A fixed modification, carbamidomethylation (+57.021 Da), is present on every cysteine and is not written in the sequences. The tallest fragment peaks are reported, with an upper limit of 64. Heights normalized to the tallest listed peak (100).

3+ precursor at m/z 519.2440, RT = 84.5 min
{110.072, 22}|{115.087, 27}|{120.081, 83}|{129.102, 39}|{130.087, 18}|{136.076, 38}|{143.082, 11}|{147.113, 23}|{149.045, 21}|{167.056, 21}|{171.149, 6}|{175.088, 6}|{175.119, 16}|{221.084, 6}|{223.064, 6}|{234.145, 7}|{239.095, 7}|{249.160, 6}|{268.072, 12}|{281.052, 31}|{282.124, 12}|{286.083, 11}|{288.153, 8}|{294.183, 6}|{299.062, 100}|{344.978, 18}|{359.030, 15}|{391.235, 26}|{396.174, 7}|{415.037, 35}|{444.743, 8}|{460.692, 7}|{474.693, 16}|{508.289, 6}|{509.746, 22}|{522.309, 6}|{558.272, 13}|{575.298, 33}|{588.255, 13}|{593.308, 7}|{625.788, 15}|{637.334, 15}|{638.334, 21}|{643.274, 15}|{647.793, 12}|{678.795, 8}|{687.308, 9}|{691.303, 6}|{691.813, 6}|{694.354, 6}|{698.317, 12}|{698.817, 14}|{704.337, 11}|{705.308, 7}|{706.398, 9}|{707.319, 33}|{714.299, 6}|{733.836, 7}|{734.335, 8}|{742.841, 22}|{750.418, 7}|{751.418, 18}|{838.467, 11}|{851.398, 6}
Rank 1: AAYTFNIEAVGFSK plus a calcium ion in place of two protons (+37.947 Da), site not determined, 0.40
Observed mass: 1554.710 Da
Explained peaks:
115.087 → a2
120.081 → immonium F
129.102 → y1-H2O
130.087 → y1-NH3
136.076 → immonium Y
143.082 → b2
147.113 → y1
234.145 → y2
625.788 → y11++
698.317 → y12-H2O++
698.817 → y12-H2O++ iso1
707.319 → y12++
733.836 → y13-H2O++
734.335 → y13-NH3++
742.841 → y13++

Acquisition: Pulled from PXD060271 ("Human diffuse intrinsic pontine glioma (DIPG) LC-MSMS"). This one is from Homo sapiens. Proteins were proteolysed with trypsin. For these measurements the instrument was Q Exactive HF and fragmentation was done by HCD.